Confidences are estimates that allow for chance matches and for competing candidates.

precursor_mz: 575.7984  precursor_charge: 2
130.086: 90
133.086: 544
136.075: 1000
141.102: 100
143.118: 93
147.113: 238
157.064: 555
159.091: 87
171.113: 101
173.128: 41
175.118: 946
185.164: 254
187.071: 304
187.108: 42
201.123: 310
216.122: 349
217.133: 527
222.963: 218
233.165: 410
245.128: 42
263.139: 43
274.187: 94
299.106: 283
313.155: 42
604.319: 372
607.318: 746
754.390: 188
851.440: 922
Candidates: {"Q(deam)GIPFFGQ(deam)VR": "strong"}
Elemental formula: C54H79N13O15; Precursor error: +0.3 ppm; Explained intensity: 36%; Backbone bonds with an ion: 6 of 9; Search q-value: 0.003; Source protein: Alpha-2-macroglobulin (A2M, P01023); Organism: Homo sapiens; Measured neutral mass: 1149.582 Da; Stretches of unproven order: Q1-G2, F6-Q8
Fragment assignments:
m/z 175.118: y1
m/z 274.187: y2
m/z 607.318: y5
m/z 754.390: y6
m/z 851.440: y7
m/z 187.071: b2

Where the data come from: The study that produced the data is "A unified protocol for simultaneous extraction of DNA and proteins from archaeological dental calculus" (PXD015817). Sample species: Homo sapiens. Peptides were produced with trypsin as the protease. Which instrument? Q Exactive.